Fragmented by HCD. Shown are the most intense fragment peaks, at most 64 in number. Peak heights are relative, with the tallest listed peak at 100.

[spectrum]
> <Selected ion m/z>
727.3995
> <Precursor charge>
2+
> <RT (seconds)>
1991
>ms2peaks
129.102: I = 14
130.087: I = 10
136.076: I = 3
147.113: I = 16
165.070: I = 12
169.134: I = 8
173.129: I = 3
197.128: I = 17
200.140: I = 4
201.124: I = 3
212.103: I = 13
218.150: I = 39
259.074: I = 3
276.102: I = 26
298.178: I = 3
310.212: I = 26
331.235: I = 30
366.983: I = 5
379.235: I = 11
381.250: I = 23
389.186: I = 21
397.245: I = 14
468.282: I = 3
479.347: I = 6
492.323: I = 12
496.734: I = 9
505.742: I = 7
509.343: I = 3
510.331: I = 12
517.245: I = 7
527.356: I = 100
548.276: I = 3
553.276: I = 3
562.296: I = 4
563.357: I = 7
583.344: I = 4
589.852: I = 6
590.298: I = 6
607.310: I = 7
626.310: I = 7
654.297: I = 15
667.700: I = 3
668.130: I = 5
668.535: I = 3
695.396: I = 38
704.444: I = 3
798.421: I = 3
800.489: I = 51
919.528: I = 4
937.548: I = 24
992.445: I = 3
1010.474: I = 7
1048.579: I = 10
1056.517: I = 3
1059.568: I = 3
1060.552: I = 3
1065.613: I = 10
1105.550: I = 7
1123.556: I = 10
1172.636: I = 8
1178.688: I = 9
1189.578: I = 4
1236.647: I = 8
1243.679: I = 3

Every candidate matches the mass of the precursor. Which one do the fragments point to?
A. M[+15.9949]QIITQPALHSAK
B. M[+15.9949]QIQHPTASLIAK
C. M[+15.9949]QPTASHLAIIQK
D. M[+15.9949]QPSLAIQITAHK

Candidate B. b and y ions matched in the spectrum: 8 for A, 15 for B, 4 for C and 4 for D.

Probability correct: 0.99
Peak assignments: 129.102 [y_1-H2O], 130.087 [y_1-NH3], 147.113 [y_1], 200.140 [y_2-H2O], 201.124 [y_2-NH3], 212.103 [b_2-CH4SO], 218.150 [y_2], 259.074 [b_2-NH3], 276.102 [b_2], 331.235 [y_3], 389.186 [b_3], 496.734 [b_9-H2O++], 505.742 [b_9++], 517.245 [b_4], 553.276 [b_10-H2O++], 583.344 [internal PTASLI], 589.852 [y_11++], 695.396 [prec-CH4SO++], 800.489 [y_8], 937.548 [y_9], 1010.474 [b_9], 1048.579 [y_10-NH3], 1065.613 [y_10], 1105.550 [b_10-H2O], 1123.556 [b_10], 1172.636 [b_11-CH4SO], 1178.688 [y_11], 1236.647 [b_11], 1243.679 [b_12-CH4SO]